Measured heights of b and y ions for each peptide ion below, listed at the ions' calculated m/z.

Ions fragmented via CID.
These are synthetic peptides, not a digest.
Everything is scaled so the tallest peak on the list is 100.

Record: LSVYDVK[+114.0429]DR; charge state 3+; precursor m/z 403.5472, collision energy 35
175.1190	6	y1
201.1234	16	b2
266.6455	10	y3²⁺
290.1459	15	y2
300.1918	2	b3
316.1797	26	y4²⁺
373.6932	7	y5²⁺
455.2249	42	y6²⁺
460.2478	3	b7²⁺
463.2551	1	b4
504.7591	97	y7²⁺
517.7613	3	b8²⁺
532.2838	20	y3
548.2751	100	y8²⁺
578.2820	14	b5
631.3522	4	y4
677.3505	2	b6
746.3792	7	y5
909.4424	3	y6

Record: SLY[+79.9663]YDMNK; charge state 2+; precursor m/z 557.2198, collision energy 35
201.1234	10	b2
261.1557	3	y2
392.1962	7	y3
444.1530	17	b3
457.1617	1	y6²⁺
507.2231	6	y4
513.7037	8	y7²⁺
607.2164	2	b4
670.2865	25	y5
722.2433	6	b5
853.2838	3	b6
913.3162	100	y6
967.3267	2	b7

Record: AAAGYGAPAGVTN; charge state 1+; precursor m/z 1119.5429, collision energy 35
558.2882	100	y6
562.2620	5	b7
629.3253	6	y7
659.3148	2	b8
686.3468	12	y8
730.3519	10	b9
787.3734	5	b10
849.4101	4	y9
886.4418	58	b11
906.4316	17	y10
977.4687	15	y11
987.4894	42	b12

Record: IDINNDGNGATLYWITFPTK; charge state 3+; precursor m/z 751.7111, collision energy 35
229.1183	4	b2
246.6445	1	y4²⁺
297.1683	1	y5²⁺
342.2024	8	b3
345.2133	7	y3
446.7500	7	y7²⁺
456.2453	10	b4
492.2816	90	y4
528.2817	16	y8²⁺
570.2882	12	b5
584.8237	11	y9²⁺
593.3293	56	y5
635.3475	13	y10²⁺
670.8661	9	y11²⁺
685.3151	21	b6
699.3768	8	y12²⁺
706.4134	72	y6
742.3366	18	b7
756.3983	2	y13²⁺
784.9090	20	y14²⁺
842.4225	14	y15²⁺
856.3795	9	b8
892.4927	100	y7
899.4440	19	y16²⁺
913.4010	17	b9
956.4654	59	y17²⁺
984.4381	20	b10
1013.0074	46	y18²⁺
1055.5560	78	y8
1070.5209	27	y19²⁺
1085.4858	22	b11
1168.6401	10	y9
1198.5698	33	b12
1269.6877	12	y10
1340.7249	2	y11
1361.6332	30	b13
1511.7893	1	y13
1547.7125	6	b14

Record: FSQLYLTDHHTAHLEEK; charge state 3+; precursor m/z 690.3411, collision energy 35
235.1077	4	b2
276.1554	7	y2
328.1741	1	y5²⁺
363.1663	7	b3
363.6927	1	y6²⁺
405.1980	1	y3
476.2504	9	b4
482.7460	3	y8²⁺
518.2820	3	y4
551.2755	21	y9²⁺
553.2693	2	b9²⁺
608.7889	10	y10²⁺
621.7988	4	b10²⁺
639.3137	7	b5
655.3409	7	y5
659.3127	21	y11²⁺
672.3226	38	b11²⁺
707.8411	5	b12²⁺
715.8548	40	y12²⁺
726.3781	5	y6
752.3978	4	b6
776.3706	4	b13²⁺
797.3864	100	y13²⁺
827.4258	4	y7
832.9126	2	b14²⁺
853.9285	74	y14²⁺
897.4339	43	b15²⁺
917.9578	41	y15²⁺
961.4738	31	y16²⁺
964.4847	3	y8
968.4724	3	b8
1101.5436	2	y9
1105.5312	3	b9

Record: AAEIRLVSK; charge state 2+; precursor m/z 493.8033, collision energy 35
143.0815	4	b2
147.1128	7	y1
234.1448	41	y2
272.1241	10	b3
327.7003	2	b6²⁺
333.2133	6	y3
358.2449	38	y6²⁺
385.2082	2	b4
420.7505	2	b8²⁺
422.7662	44	y7²⁺
446.2973	8	y4
458.2847	42	y8²⁺
541.3093	12	b5
602.3984	20	y5
654.3933	15	b6
715.4825	30	y6
753.4617	100	b7
840.4938	39	b8
844.5251	23	y7
915.5622	2	y8

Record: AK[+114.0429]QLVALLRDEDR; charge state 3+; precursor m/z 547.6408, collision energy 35
175.1190	4	y1
290.1459	7	y2
314.1823	9	b2
345.6619	1	y5²⁺
402.2039	2	y6²⁺
419.1885	4	y3
442.2408	5	b3
458.7460	3	y7²⁺
494.2645	12	y8²⁺
534.2155	4	y4
555.3250	2	b4
600.3408	22	y10²⁺
611.8669	3	b10²⁺
654.3933	3	b5
664.3701	100	y11²⁺
676.3882	3	b11²⁺
690.3165	1	y5
725.4304	2	b6
733.9017	8	b12²⁺
785.4390	2	y12²⁺

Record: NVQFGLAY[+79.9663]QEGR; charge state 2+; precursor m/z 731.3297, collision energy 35
214.1186	3	b2
232.1404	5	y2
342.1772	28	b3
361.1830	10	y3
402.1578	2	y6²⁺
458.6999	2	y7²⁺
487.2106	5	y8²⁺
489.2456	45	b4
546.2671	6	b5
560.7448	5	y9²⁺
624.7740	95	y10²⁺
659.3511	27	b6
674.3083	32	y11²⁺
803.3083	81	y6
916.3924	24	y7
973.4139	100	y8
1101.4764	6	b9
1120.4823	77	y9
1230.5190	12	b10
1248.5409	7	y10
1287.5405	8	b11

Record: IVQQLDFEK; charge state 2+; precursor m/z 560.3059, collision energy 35
213.1598	30	b2
276.1554	6	y2
326.1711	2	y5²⁺
341.2183	18	b3
390.2003	2	y6²⁺
423.2238	22	y3
454.2296	98	y7²⁺
469.2769	11	b4
503.7638	25	y8²⁺
538.2507	64	y4
582.3610	14	b5
651.3348	25	y5
697.3879	12	b6
779.3934	47	y6
844.4564	4	b7
907.4520	100	y7
973.4989	8	b8
1006.5204	7	y8

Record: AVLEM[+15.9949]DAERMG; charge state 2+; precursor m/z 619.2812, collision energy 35
207.0798	2	y2
284.1969	2	b3
363.1809	12	y3
413.2395	5	b4
477.6864	2	y8²⁺
492.2235	7	y4
516.2449	100	b9²⁺
534.2285	40	y9²⁺
560.2748	7	b5
563.2606	12	y5
581.7652	39	b10²⁺
583.7626	35	y10²⁺
675.3018	4	b6
678.2875	6	y6
746.3389	5	b7
825.3229	10	y7
875.3815	8	b8
954.3655	7	y8
1031.4827	12	b9
1067.4496	6	y9

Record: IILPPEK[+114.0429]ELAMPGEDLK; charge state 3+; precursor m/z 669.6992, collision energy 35
227.1754	24	b2
260.1969	3	y2
329.6740	6	y6²⁺
340.2595	17	b3
395.1942	3	y7²⁺
437.3122	2	b4
487.2548	1	y9²⁺
551.7761	1	y10²⁺
561.2878	3	y5
574.3397	2	b9²⁺
609.8583	4	b10²⁺
658.3406	43	y6
737.3663	1	y12²⁺
752.4156	1	b13²⁺
785.8927	5	y13²⁺
789.3811	13	y7
816.9369	1	b14²⁺
834.4191	100	y14²⁺
860.4182	9	y8
874.4504	3	b15²⁺
890.9611	90	y15²⁺
930.9924	2	b16²⁺
947.5032	5	y16²⁺
1034.5880	1	b8
1218.7092	2	b10
1349.7498	1	b11

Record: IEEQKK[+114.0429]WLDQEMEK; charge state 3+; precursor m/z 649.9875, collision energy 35
243.1339	27	b2
276.1554	2	y2
372.1765	6	b3
390.1656	2	y6²⁺
407.1959	7	y3
435.7376	4	b6²⁺
446.7077	5	y7²⁺
500.2351	6	b4
528.7773	29	b7²⁺
536.2385	10	y4
539.7473	8	y8²⁺
585.3193	36	b8²⁺
628.3301	24	b5
642.8328	10	b9²⁺
660.8163	1	y9²⁺
664.2971	15	y5
706.8621	4	b10²⁺
724.8638	10	y10²⁺
771.3834	11	b11²⁺
779.3240	54	y6
788.8931	21	y11²⁺
836.9036	8	b12²⁺
853.4143	100	y12²⁺
870.4680	5	b6
892.4081	41	y7
901.4249	11	b13²⁺
917.9356	58	y13²⁺
1056.5472	3	b7
1078.4874	5	y8
1169.6313	2	b8
1320.6252	3	y9

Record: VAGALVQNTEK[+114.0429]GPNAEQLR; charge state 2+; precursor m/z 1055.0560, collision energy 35
412.2554	7	b5
416.2616	6	y3
511.3239	7	b6
545.3042	9	y4
616.3413	8	y5
639.3824	6	b7
730.3842	2	y6
735.8684	4	y12²⁺
753.4254	5	b8
782.9075	3	b15²⁺
799.8977	2	y13²⁺
827.4370	35	y7
849.4319	9	y14²⁺
854.4730	3	b9
884.4584	100	y8
905.9739	8	y15²⁺
941.4925	4	y16²⁺
970.0032	19	y17²⁺
983.5156	6	b10
1005.5218	8	y18²⁺
1126.5963	31	y9
1225.6536	28	b11
1255.6389	17	y10
1282.6750	11	b12
1356.6866	20	y11
1470.7295	26	y12
1493.7706	4	b14
1564.8077	7	b15
1598.7881	26	y13
1693.8503	5	b16
1697.8566	9	y14
1810.9406	1	y15
1821.9089	2	b17
1934.9930	6	b18